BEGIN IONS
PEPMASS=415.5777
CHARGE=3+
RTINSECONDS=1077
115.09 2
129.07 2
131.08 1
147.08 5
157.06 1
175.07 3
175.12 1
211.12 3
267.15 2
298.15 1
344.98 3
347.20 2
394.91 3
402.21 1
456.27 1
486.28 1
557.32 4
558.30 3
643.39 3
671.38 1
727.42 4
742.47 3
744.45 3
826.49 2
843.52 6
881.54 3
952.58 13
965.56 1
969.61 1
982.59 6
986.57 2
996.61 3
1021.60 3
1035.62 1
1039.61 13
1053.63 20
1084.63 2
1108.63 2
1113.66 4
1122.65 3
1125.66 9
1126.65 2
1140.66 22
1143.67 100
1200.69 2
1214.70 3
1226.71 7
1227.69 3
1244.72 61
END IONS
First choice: SSARVGLARART (confidence 0.99)
PTMs: none
Matched intensity: 46%
Cleavages seen: 7 of 11
Source protein: Napsin-A (NAPSA, O96009)
Residues: 392-403
Taxon: Homo sapiens
Neutral mass: 1243.711 Da
Stretches of unproven order: A3-R4, A8-R9, A10-R11
Peak assignments:
a2: 147.08
b2-H2O: 157.06
b2: 175.07
y3: 347.20
b4: 402.21
y4-NH3: 486.28
y5-NH3: 557.32
b6: 558.30
a7: 643.39
b7: 671.38
y7-NH3: 727.42
y7: 744.45
y8-NH3: 826.49
y8: 843.52
y9-NH3: 982.59
y10-NH3: 1053.63
b11-NH3: 1108.63
b11: 1125.66
y11-NH3: 1140.66
precursor: 1244.72

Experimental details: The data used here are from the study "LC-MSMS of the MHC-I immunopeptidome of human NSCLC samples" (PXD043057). The sample material stems from Homo sapiens. Sample details: material: lung tumor tissue; clinical group: non-small cell lung carcinoma; extract: MHC class I immunoprecipitation (W6/32), eluted peptides. Peptides analyzed as is, no protease digest. Acquisition was done on orbitrap.